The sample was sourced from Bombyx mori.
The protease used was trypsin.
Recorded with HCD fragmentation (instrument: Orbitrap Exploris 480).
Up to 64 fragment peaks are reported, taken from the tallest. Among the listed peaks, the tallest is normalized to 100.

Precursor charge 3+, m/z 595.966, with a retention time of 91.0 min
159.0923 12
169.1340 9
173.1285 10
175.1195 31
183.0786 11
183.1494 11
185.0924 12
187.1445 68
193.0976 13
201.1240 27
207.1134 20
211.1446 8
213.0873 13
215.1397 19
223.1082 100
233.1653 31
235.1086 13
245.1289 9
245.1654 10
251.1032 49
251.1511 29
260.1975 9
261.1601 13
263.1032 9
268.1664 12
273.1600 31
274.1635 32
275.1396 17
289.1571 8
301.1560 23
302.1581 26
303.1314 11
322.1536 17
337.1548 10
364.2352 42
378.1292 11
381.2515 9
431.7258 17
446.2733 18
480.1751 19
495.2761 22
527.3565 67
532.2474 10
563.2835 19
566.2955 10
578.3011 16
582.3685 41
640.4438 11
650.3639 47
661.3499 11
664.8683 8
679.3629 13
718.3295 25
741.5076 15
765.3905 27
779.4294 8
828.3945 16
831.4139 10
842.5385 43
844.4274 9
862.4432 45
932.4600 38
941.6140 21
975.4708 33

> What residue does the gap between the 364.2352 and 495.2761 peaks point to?
The spacing of 131.0409 matches methionine (M), whose residue mass is 131.0405.

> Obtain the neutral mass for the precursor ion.
Using (m/z − 1.00728) × 3, the mass is 1784.876 Da.

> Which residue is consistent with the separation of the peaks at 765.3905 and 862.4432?
The step is 97.0527; proline (P) has residue mass 97.0528 and matches it.

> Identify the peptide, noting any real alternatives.
IHLMPSMNPDGFAISR, probability 99%

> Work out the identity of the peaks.
175.1195 is y1, 251.1511 is b2, 364.2352 is b3, 431.7258 is y8^2, 446.2733 is y4, 495.2761 is b4, 650.3639 is y6, 661.3499 is b6-H2O, 679.3629 is b6, 765.3905 is y7, 828.3945 is y15-NH3^2, 844.4274 is y8-H2O, 862.4432 is y8
Likely co-fragmented peptide: FITLWENNR [z=2] - 261.1601 is b2, 532.2474 is y4, 718.3295 is y5, 831.4139 is y6, 932.4600 is y7